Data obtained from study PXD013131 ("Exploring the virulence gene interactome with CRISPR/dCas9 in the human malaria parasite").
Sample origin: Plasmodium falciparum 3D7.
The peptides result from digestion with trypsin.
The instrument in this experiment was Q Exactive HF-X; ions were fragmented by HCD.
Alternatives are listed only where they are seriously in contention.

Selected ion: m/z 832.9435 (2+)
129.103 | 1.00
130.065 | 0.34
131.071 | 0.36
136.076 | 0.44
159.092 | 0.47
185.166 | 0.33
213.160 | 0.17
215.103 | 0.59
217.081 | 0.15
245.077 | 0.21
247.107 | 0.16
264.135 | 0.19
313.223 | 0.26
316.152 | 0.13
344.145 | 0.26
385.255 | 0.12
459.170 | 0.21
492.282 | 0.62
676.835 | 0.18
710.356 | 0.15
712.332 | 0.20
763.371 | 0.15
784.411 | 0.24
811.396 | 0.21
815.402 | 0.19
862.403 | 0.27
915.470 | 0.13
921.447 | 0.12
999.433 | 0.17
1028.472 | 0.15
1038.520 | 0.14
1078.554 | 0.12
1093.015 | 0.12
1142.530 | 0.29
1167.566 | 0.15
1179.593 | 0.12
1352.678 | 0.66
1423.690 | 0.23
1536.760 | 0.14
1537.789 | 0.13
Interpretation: KLAPLNEDWYFIR (very strong)
Modifications: none
Formula: C80H117N19O20
Mass error: +0.1 ppm
Share of listed intensity explained: 30%
Bond coverage: 6 of 12
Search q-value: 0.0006
Fragment annotation:
784.411 y5
1028.472 y7
1142.530 y8
1352.678 y10
676.835 y10^2
1423.690 y11
1536.760 y12
313.223 b3
136.076 immonium Y
159.092 immonium W